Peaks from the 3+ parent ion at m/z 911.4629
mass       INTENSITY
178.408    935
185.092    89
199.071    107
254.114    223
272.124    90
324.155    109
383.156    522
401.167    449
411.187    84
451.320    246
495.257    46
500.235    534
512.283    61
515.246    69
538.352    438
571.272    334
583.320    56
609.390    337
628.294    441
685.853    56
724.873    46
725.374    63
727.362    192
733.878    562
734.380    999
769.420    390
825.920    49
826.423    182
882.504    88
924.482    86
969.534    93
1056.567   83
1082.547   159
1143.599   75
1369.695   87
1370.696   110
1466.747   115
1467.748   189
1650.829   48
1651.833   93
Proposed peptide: (ac)-AASEVAGVVANAPSPPESSSLC(cam)ASK(tmtpro)
Reliability: 0.99
PTMs: acetylation on the N-terminus, carbamidomethylation on C22 and a TMTpro tag on K25
Elemental formula: C109[13C]7H191N29[15N]2O42S
Monoisotopic mass: 2731.3659 Da
Matched intensity: 84%
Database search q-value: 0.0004
Organism: Homo sapiens
Peak identities:
734.380,y11++ isotope
733.878,y11++
500.235,b5+
383.156,b4-H2O+
401.167,b4+
628.294,b7+
538.352,y2+
769.420,y4+
609.390,y3+
571.272,b6+
451.320,y1+
254.114,b3-H2O+
727.362,b8+
1467.748,y11+ isotope
826.423,b9+
1082.547,b12+
1466.747,y11+
1370.696,y10+ isotope
324.155,int. PPE
969.534,y6+
1651.833,y13+ isotope
272.124,b3+
185.092,b2+
882.504,y5+
1369.695,y10+
411.187,int. SPPE
1056.567,y7+
1143.599,y8+
725.374,y11-H2O++ isotope
825.920,y13++
1650.829,y13+
724.873,y11-H2O++

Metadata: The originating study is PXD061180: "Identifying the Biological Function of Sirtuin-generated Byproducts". The sample analysed here came from Homo sapiens. Conditions of this sample: strain: HCT116; material: cell lysate; extract: soluble fraction after 48-58 °C heat gradient; multiplexed treatments: water control, O-acetyl-ADP-ribose, ADP-ribose, nicotinamide, NAD, AMP (1 mM each). Proteolysis was carried out with trypsin. Acquisition details: instrument Orbitrap Fusion Lumos, fragmentation HCD.